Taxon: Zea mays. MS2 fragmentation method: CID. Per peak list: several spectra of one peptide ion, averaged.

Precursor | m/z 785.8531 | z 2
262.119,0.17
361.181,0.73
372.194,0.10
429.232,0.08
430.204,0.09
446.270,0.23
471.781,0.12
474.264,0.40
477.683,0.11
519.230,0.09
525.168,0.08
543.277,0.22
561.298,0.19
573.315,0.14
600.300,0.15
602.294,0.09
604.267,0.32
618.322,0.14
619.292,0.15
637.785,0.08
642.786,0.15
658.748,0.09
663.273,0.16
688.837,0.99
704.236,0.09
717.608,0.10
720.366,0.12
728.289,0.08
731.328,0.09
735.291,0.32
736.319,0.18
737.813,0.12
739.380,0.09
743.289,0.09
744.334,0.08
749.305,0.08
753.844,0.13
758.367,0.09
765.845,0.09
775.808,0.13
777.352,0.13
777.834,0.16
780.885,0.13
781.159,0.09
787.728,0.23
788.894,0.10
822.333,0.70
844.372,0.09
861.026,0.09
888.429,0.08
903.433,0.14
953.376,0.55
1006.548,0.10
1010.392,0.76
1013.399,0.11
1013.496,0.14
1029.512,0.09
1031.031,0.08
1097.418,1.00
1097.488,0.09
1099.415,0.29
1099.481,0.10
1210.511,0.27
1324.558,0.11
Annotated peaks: 604.27 is y5; 735.29 is y6 +M; 822.33 is y7 +S; 953.38 is y8 +M; 1010.39 is y9 +G; 1097.42 is y10 +S; 1210.51 is y11 +I; 1324.56 is y12 +N; 736.32 is y13^2+ +F; 361.18 is b3 +VFN; 474.26 is b4 +I; 561.30 is b5 +S; 618.32 is b6 +G; 543.28 is b5-H2O; 600.30 is b6-H2O; 731.33 is b7-H2O; 446.27 is a4; 777.35 is precursor-NH3^2+; 262.12 is int. FN
Peptide call: VFNISGMSMDADQR - very high
Calculated mass: 1569.6916 Da; Share of listed intensity explained: 53%; Bonds covered: 9 of 13; Residues the ladder does not order: D10-R14